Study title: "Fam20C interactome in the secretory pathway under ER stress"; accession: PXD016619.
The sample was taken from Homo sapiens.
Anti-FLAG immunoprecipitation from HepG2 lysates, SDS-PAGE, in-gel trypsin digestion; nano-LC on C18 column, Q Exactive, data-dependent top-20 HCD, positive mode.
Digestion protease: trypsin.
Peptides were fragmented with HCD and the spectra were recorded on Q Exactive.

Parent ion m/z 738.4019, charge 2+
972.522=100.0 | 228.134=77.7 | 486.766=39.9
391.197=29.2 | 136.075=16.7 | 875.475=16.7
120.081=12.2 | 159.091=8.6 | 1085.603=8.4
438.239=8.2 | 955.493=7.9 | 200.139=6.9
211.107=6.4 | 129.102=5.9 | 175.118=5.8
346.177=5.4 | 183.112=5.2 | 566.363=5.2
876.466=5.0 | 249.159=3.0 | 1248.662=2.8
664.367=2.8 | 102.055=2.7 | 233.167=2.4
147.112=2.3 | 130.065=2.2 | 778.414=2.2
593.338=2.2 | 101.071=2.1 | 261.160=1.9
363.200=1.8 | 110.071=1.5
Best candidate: LNYLPPNASALFR [99%]
Modified residues: none | Chemical formula: C69H106N18O18 | Theoretical neutral mass: 1474.7932 Da | Precursor error: -2.7 ppm | Explained intensity: 87% | Bond coverage: 8 of 12 | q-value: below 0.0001 | From protein: FAST kinase domain-containing protein 3, mitochondrial (FASTKD3, Q14CZ7) | Order not fixed by the main ion series: L1-N2, S9-F12
Fragment matches:
  175.118 y1
  593.338 y5
  664.367 y6
  778.414 y7
  875.475 y8
  438.239 y8^2
  972.522 y9
  486.766 y9^2
  1085.603 y10
  1248.662 y11
  228.134 b2
  391.197 b3
  955.493 y9-NH3
  211.107 b2-NH3
  200.139 a2
  363.200 a3
  261.160 internal LF
  120.081 Imm-F
  136.075 Imm-Y